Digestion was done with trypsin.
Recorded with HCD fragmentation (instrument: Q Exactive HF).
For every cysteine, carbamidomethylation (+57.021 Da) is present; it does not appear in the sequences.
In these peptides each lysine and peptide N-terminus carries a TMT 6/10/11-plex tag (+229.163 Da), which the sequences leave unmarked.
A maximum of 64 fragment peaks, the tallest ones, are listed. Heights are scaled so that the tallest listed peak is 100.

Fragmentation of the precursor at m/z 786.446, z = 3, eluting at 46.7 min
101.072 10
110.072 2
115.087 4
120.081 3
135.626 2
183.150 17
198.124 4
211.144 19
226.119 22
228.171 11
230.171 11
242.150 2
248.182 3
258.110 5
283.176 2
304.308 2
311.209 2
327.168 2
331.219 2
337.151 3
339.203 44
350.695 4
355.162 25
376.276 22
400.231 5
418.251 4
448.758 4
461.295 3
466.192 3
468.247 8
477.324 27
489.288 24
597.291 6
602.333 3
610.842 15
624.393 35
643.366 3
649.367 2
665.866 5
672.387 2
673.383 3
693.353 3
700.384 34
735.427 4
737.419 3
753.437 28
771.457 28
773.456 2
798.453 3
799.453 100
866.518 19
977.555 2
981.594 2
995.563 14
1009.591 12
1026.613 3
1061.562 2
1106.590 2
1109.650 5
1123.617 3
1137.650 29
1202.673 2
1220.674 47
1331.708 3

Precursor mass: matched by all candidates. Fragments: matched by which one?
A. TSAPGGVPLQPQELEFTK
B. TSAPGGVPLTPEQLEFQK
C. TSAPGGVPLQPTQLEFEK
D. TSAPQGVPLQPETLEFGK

A - TSAPGGVPLQPQELEFTK. Totals of matched b and y ions: 17 for A, 8 for B, 12 for C and 4 for D.

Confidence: 0.99
Explained peaks:
imm(Q): 101.072
imm(F): 120.081
int PL-CO: 183.150
int QP-CO: 198.124
int PL: 211.144
int QP: 226.119
cleaved tag: 230.171
int LQ: 242.150
int QE: 258.110
b1: 331.219
int PQE-H2O: 337.151
int PLQ: 339.203
int PQE: 355.162
y1: 376.276
b2: 418.251
a3: 461.295
int PQEL: 468.247
y2: 477.324
b3: 489.288
int PQELE: 597.291
y8-NH3++: 602.333
y8++: 610.842
y3: 624.393
b5: 643.366
y9-H2O++: 665.866
a6: 672.387
b6: 700.384
y4-H2O: 735.427
y4: 753.437
a7: 771.457
b7: 799.453
y5: 866.518
y6-H2O: 977.555
a9: 981.594
y6: 995.563
b9: 1009.591
y7-NH3: 1106.590
a10: 1109.650
y7: 1123.617
b10: 1137.650
y8-H2O: 1202.673
y8: 1220.674
y9-NH3: 1331.708